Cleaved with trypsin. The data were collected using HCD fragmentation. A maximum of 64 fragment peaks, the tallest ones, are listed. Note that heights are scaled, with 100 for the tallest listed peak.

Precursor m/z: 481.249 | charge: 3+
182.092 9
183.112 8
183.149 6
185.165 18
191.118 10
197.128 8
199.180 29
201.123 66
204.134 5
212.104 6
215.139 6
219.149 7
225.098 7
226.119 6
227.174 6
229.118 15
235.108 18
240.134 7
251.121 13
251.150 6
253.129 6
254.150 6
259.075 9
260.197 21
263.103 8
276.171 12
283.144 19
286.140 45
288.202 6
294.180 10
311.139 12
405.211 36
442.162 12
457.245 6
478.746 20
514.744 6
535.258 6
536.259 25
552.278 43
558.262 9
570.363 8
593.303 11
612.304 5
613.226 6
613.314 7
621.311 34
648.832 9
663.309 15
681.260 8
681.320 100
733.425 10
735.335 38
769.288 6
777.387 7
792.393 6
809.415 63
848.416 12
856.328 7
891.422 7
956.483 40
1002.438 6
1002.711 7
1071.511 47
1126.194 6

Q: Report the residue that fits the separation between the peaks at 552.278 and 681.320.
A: The gap comes to 129.042. The residue that fits is glutamate (E), residue mass 129.043.

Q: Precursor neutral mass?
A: Take the m/z, subtract 1.00728, multiply what remains by 3, and you get 1440.725 Da.

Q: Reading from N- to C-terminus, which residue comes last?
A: R, that is, arginine.

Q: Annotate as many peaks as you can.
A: 183.112 b2-H2O; 201.123 b2; 229.118 int ID; 235.108 int DF-CO; 240.134 b3-H2O; 263.103 int DF; 276.171 int FK; 286.140 int GID; 405.211 y3; 478.746 y7 2+; 536.259 y8 2+; 552.278 y4; 612.304 y10-H2O 2+; 621.311 y10 2+; 663.309 y5-H2O; 681.320 y5; 792.393 y6-NH3; 809.415 y6; 956.483 y7; 1071.511 y8

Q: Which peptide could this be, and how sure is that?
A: TVGIDFKEFTER, very high, 99%

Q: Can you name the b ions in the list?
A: b2.

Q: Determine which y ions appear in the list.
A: y3, y4, y5, y6, y7, y8 and y10.

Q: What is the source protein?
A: Thioesterase domain-containing protein (CT2140, Q8KAL6), residues 44 to 55.

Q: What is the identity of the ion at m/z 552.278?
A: At m/z 552.278: y4, corresponding to the last 4 residues (FTER), charge 1+.